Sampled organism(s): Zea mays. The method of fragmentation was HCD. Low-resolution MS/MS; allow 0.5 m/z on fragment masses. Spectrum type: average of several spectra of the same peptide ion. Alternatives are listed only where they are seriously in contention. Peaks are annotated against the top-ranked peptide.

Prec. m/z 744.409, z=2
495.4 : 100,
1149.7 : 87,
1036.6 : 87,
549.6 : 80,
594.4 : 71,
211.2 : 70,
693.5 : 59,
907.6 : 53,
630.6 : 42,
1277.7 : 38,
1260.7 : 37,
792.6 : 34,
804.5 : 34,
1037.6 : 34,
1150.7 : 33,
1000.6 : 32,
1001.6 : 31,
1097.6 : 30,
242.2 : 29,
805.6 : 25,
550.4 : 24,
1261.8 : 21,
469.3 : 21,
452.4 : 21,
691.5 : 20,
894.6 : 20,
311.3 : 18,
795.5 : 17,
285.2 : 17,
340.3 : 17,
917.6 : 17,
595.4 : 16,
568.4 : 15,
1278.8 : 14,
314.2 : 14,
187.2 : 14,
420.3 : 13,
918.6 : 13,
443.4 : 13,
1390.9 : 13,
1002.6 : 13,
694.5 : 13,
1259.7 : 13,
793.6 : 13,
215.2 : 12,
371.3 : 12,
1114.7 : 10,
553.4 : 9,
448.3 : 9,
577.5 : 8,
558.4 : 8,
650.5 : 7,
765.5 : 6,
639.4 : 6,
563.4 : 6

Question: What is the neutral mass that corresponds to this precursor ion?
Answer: M = (m/z − 1.00728) × 2 = 1486.803 Da.

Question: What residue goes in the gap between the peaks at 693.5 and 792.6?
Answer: The match is valine (V): gap 99.1, residue mass 99.1.

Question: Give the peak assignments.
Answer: 495.4: y4; 594.4: y5 +V; 693.5: y6 +V; 792.6: y7 +V; 907.6: y8 +D; 1036.6: y9 +E; 1149.7: y10 +L; 1277.7: y11 +Q; 639.4: y11^2+; 1390.9: y12 +L; 211.2: b2 +PL; 452.4: b4 +QL; 795.5: b7 +EDV; 894.6: b8 +V; 420.3: y3-18; 577.5: y5-17; 1259.7: y11-18; 1260.7: y11-17; 563.4: b5-18; 311.3: a3; 553.4: a5; 595.4: y5 iso1; 694.5: y6 iso1; 793.6: y7 iso1; 1037.6: y9 iso1; 1150.7: y10 iso1; 1261.8: y11-17 iso1; 1278.8: y11 iso1

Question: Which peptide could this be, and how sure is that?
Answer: PLQLEDVVVGQYK (confidence 99%)

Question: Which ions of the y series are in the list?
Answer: y4, y5, y6, y7, y8, y9, y10, y11 and y12.

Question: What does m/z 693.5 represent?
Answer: Ion: y6. m/z: 693.5. Corresponds to the last 6 residues (VVGQYK), charge 1+.

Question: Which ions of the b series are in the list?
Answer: b2, b4, b7 and b8.

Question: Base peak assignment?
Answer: What appears at m/z 495.4 is y4, namely the last 4 residues (GQYK), charge 1+.